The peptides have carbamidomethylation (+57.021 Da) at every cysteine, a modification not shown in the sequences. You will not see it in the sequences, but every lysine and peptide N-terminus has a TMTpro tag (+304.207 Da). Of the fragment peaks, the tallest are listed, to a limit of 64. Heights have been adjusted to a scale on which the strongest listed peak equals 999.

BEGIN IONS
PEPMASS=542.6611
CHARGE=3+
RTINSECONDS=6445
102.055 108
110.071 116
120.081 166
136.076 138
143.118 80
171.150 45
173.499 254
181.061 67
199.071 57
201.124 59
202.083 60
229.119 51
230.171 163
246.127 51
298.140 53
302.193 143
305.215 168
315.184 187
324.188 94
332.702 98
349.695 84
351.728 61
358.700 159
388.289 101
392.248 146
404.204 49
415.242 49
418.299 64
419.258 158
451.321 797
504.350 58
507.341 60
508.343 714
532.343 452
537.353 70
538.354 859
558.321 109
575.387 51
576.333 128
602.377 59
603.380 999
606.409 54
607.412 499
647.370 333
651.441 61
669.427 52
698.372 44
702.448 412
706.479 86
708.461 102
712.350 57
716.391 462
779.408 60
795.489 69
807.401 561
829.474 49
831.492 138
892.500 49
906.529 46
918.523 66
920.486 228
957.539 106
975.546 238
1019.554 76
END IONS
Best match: SPSACLVVGK (90%)
Precursor error: +9.0 ppm
Explained intensity: 35%
Bonds covered: 8 of 9
Taxon: Mus musculus
Observed mass: 1624.961 Da
Identified fragments: 305.215: tag ion; 392.248: b1; 451.321: y1; 508.343: y2; 558.321: b3-H2O; 576.333: b3; 607.412: y3; 647.370: b4; 706.479: y4; 779.408: a5; 807.401: b5; 920.486: b6; 1019.554: b7

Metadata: Sample: Mus musculus. The protease here was trypsin. Mass spectrometer: Orbitrap Fusion. Fragmentation method: HCD.